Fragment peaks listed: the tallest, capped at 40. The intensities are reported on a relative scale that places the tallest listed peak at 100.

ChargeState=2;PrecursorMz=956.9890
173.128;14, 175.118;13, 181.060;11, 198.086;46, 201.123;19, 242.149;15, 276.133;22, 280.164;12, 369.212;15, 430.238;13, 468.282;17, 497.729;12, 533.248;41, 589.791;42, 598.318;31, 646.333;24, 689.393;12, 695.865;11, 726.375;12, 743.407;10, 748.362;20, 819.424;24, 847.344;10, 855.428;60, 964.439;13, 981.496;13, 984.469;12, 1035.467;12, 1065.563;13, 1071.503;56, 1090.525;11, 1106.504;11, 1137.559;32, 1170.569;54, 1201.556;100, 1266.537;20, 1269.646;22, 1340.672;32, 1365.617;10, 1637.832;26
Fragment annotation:
y1 +R: 175.118
y4 +PAS: 430.238
y8: 855.428
y9 +E: 984.469
y10 +S: 1071.503
y11 +V: 1170.569
y12 +V: 1269.646
y13 +A: 1340.672
y16 +PTV: 1637.832
y16^2: 819.424
b2 +FQ: 276.133
b7: 743.407
b7-NH3: 726.375
internal-PTVA: 369.212
internal-PTVAV: 468.282
Proposed sequence: FQPTVAVVSEPAEQPASR (0.99)
Modified residues: none
Intensity explained: 41%
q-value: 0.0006
Neutral mass: 1911.963 Da
Peptide ends: one end was not made by the enzyme
Residues the ladder does not order: F1-Q2, P3-V5, P11-Q14, P15-S17

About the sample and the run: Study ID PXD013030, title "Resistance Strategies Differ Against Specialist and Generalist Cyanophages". Sample details: organism: Synechococcus; treatment: cyanophage infection. Proteolysis: trypsin. Mass spectrometer: Q Exactive. Fragmentation method: HCD.